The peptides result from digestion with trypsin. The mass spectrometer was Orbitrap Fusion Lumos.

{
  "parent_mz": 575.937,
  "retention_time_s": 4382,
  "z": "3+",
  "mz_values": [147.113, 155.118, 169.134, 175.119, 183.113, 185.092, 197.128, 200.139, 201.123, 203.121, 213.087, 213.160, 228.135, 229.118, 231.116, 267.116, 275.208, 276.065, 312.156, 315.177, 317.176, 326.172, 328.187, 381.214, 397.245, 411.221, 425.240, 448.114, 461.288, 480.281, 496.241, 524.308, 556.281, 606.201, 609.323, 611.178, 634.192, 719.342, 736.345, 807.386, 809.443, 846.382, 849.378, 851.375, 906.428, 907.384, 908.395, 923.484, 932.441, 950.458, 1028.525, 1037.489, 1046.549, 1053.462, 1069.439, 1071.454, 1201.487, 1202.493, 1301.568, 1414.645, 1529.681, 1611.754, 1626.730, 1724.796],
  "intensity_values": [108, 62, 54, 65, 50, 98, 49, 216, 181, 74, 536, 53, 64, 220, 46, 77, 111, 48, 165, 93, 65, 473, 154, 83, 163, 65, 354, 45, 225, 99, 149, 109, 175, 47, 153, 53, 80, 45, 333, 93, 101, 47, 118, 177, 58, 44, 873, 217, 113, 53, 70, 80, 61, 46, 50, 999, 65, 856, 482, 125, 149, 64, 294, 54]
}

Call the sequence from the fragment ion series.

The precursor ion (m/z 575.937, charge 3+) has a neutral mass of 1724.789 Da.

y series from the C-terminal end, starting value H2O + H+ (19.018):
y1 147.113: +128.095 = K
y2 275.208: +128.095 = K
y3 461.288: +186.080 = W
y5 736.345: +275.057 = a gap that may be C(+57.02) + D (this step gives no order)
y6 851.375: +115.030 = D
y7 908.395: +57.020 = G
y8 1071.454: +163.059 = Y
y9 1202.493: +131.039 = M
y10 1301.568: +99.075 = V
y11 1414.645: +113.077 = L/I
y12 1529.681: +115.036 = D
y13 1626.730: +97.049 = P
Delta mass, final y ion to intact peptide (MH+): 99.07 = V

The b ladder begins at 1.007 (a proton) and is read from the N-terminus:
b2 197.128: +196.121 = a gap that may be P + V (this step gives no order)
b3 312.156: +115.028 = D
b4 425.240: +113.084 = L/I
b5 524.308: +99.068 = V

Sequence with mass gaps: VPDLVMYGD<275.057>WKK. Each L may be isoleucine.

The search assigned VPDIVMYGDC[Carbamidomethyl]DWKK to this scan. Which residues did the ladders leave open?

275.057: C[Carbamidomethyl]D, 275.058 by calculation
Peptide mass: 1724.790 Da (calculated).

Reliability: confident, 98%
Annotation:
147.113 y1
169.134 a2
185.092 int(PD-CO)
197.128 b2
201.123 int(DI-CO)
203.121 int(VM-CO)
213.087 int(PD)
213.160 int(IV)
229.118 int(DI)
231.116 int(VM)
275.208 y2
276.065 int(DC[Carbamidomethyl])
312.156 b3
326.172 int(PDI)
328.187 int(DIV)
397.245 a4
425.240 b4
448.114 int(GDC[Carbamidomethyl]D)
461.288 y3
524.308 b5
556.281 int(PDIVM)
719.342 int(PDIVMY)
736.345 y5
851.375 y6
908.395 y7
1071.454 y8
1202.493 y9
1301.568 y10
1414.645 y11
1529.681 y12
1626.730 y13